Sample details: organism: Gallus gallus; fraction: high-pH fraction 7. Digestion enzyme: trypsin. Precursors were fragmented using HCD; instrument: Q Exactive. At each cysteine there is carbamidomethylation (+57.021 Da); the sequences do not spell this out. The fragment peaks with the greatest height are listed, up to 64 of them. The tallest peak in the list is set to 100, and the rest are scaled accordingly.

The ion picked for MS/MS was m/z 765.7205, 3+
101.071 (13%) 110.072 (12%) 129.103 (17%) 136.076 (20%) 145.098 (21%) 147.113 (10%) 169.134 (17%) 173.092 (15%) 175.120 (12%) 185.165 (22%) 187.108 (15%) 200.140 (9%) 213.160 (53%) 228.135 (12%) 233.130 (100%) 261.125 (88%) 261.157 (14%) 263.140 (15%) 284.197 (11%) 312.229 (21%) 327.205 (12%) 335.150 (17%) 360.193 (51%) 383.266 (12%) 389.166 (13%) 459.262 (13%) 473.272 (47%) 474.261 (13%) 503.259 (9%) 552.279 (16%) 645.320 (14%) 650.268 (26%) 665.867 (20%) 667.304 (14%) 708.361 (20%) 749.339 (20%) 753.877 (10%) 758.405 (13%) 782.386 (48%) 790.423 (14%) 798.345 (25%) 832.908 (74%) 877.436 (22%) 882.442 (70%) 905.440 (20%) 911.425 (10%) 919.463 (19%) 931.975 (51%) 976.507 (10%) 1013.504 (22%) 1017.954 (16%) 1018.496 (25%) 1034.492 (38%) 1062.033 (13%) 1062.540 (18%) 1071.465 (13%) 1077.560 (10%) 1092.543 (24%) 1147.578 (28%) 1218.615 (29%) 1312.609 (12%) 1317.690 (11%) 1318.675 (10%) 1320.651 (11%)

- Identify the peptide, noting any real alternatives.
  TAPYVVTGSVDQTVKVWECR
P(correct): 99%
Lower-ranked matches: none in contention

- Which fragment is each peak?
  101.071: imm(Q)
136.076: imm(Y)
145.098: a2
173.092: b2
175.120: y1
335.150: y2
360.193: int(PYV)
459.262: int(PYVV)
650.268: y4
708.361: y18³⁺
749.339: y5
753.877: y12²⁺
782.386: y13²⁺
832.908: y14²⁺
877.436: y6
882.442: y15²⁺
931.975: y16²⁺
976.507: y7
1013.504: y17²⁺
1062.033: y18²⁺
1062.540: y18²⁺ 13C
1077.560: y8
1218.615: b12
1320.651: y10
Likely interfering peptide: GDINLLM(+15.99)LGDPGTAK, charge 2, m/z 765.90; its peaks: y1 147.113, y5 473.272, y7 645.320, y8 758.405, y9 905.440